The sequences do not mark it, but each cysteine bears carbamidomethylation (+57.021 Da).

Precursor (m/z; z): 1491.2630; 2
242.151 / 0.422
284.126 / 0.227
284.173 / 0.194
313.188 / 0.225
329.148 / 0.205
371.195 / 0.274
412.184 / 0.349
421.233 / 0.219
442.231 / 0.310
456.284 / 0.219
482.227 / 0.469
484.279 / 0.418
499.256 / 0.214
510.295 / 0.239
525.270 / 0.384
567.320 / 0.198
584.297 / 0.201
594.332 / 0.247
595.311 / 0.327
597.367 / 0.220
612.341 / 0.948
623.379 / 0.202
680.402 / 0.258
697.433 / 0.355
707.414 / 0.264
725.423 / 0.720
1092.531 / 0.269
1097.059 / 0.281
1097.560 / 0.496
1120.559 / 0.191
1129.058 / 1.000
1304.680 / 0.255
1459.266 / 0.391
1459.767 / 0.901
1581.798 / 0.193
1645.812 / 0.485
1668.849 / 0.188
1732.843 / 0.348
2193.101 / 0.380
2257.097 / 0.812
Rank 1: LQAELGIPGEQISPEDIVFM[Oxidation]TIYHHK, probable
Molecular formula: C135H209N33O41S | Calculated monoisotopic mass: 2980.5004 Da | Mass error: +3.7 ppm | Explained intensity: 78% | Taxon: Homo sapiens
Peak assignments: 242.151 b2 | 284.126 internal PGE | 284.173 y2 | 313.188 b3 | 329.148 internal QAE | 371.195 internal EQI | 412.184 internal PGEQ | 421.233 y3 | 442.231 b4 | 525.270 internal PGEQI | 584.297 y4 | 594.332 b6-H2O | 595.311 b6-NH3 | 612.341 b6 | 707.414 b7-H2O | 725.423 b7 | 1092.531 y8 | 1097.059 y19-CH4SO^2 | 1097.560 y19-CH4SO^2 isotope | 1129.058 y19^2 | 1304.680 y10 | 1459.266 precursor-CH4SO^2 | 1459.767 precursor-CH4SO^2 isotope | 1645.812 y13 | 1668.849 y14-CH4SO | 1732.843 y14 | 2193.101 y19-CH4SO | 2257.097 y19

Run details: The biological source of the sample is Homo sapiens. Proteolysis: trypsin. Peptide fragmentation: HCD.